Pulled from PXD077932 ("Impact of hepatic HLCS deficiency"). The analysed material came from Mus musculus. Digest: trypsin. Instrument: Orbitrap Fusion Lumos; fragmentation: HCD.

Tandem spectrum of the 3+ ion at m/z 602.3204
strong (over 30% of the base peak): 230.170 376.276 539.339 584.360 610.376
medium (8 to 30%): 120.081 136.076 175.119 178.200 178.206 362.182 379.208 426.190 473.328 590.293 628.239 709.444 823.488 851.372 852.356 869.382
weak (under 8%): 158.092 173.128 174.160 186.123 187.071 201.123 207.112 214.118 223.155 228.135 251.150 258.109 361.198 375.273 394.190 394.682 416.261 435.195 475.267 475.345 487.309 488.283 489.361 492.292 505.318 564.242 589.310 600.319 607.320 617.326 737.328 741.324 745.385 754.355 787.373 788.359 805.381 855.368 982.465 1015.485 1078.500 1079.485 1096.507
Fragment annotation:
y1: 376.276
y2: 539.339
y3: 610.376
y4: 709.444
y5: 823.488
b3: 379.208
b4: 492.292
b5: 607.320
b6: 754.355
b7: 869.382
b7(2+): 435.195
b8: 982.465
b9: 1096.507
b3-H2O: 361.198
b3-NH3: 362.182
b4-NH3: 475.267
b5-H2O: 589.310
b5-NH3: 590.293
b6-NH3: 737.328
b7-CH4SO: 805.381
b7-H2O: 851.372
b7-NH3: 852.356
b7-H2O(2+): 426.190
b9-H2O: 1078.500
b9-NH3: 1079.485
int. NV-CO: 186.123
int. NV: 214.118
int. IH-CO: 223.155
int. IN: 228.135
int. IH: 251.150
immonium Y: 136.076
intact tag: 230.170
Peptide candidates:
* QIHLDM[Oxidation]DINVAYK[TMT6plex]: 0.99
Modified residues: oxidation on M6 and a TMT 6/10/11-plex tag on K13 | Molecular formula: C77[13C]4H130N19[15N]O24S | Precursor mass error: +0.1 ppm | Backbone bonds with an ion: 10 of 12 | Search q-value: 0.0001